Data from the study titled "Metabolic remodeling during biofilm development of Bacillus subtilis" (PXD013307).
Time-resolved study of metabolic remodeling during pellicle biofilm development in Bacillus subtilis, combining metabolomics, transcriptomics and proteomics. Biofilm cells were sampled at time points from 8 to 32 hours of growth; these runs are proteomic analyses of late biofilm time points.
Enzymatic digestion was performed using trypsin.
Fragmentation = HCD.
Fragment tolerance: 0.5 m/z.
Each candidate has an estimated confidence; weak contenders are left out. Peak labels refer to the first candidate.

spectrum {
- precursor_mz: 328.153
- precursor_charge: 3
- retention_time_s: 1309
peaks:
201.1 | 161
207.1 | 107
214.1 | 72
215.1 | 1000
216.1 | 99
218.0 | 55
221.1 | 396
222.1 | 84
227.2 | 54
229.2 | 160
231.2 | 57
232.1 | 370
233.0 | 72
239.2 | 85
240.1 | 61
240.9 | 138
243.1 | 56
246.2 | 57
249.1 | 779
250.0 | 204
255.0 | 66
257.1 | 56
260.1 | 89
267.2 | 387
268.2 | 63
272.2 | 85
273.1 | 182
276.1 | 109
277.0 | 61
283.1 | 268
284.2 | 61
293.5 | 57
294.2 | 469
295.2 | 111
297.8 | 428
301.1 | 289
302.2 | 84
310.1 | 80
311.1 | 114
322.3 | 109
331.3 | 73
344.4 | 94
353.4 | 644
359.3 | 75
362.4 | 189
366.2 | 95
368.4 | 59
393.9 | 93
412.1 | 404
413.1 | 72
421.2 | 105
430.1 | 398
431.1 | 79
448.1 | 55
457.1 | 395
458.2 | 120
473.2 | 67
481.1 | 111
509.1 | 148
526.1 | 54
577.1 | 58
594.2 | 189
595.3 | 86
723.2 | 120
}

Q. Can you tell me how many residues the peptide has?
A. 7 residues in total.

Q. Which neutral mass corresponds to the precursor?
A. From (m/z − 1.00728) × 3 we get 981.437 Da.

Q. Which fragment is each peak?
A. 229.2 y3^2, 232.1 a2, 260.1 b2, 276.1 y2-H2O, 294.2 y2, 297.8 y4^2, 322.3 prec-H2O^3, 362.4 y5^2, 412.1 y6^2, 457.1 y3, 458.2 y3 13C, 526.1 b4, 594.2 y4, 595.3 y4 13C, 723.2 y5

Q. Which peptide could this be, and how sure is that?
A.
* C[Carbamidomethyl]VEHYFK 0.95

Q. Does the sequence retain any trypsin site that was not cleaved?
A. Zero.